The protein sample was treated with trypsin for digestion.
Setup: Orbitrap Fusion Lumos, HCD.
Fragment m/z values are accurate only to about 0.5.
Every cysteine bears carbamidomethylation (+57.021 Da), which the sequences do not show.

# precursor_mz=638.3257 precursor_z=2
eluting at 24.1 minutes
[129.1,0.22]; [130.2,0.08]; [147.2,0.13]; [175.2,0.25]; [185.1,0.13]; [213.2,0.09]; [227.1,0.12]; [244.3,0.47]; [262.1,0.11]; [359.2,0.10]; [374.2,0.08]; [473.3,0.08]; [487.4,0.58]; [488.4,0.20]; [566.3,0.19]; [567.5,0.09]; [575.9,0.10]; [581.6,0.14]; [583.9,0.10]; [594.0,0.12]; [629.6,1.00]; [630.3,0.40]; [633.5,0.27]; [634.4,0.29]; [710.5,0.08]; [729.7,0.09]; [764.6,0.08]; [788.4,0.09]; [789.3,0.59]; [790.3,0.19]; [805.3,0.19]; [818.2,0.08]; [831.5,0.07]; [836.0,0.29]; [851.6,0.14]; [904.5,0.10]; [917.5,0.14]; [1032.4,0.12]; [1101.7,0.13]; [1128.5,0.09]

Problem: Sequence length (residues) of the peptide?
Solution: 10 residues long.

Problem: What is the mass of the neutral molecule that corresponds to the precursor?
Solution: 1274.637 Da, calculated as (m/z − 1.00728) × 2.

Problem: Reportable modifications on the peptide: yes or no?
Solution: Negative.

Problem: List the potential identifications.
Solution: SRDEWDKLAR
Chance of being right: 0.99
Next best: none found

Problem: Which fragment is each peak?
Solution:
175.2 y1
227.1 b2-NH3
244.3 b2
359.2 b3 or y3
487.4 y4
629.6 p-H2O++
788.4 y6
789.3 b6
790.3 b6 isotope
917.5 b7 or y7
1032.4 y8
1101.7 b9

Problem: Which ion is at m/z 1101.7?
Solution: The annotation at m/z 1101.7 is b9, which stands for the first 9 residues (SRDEWDKLA), charge 1+.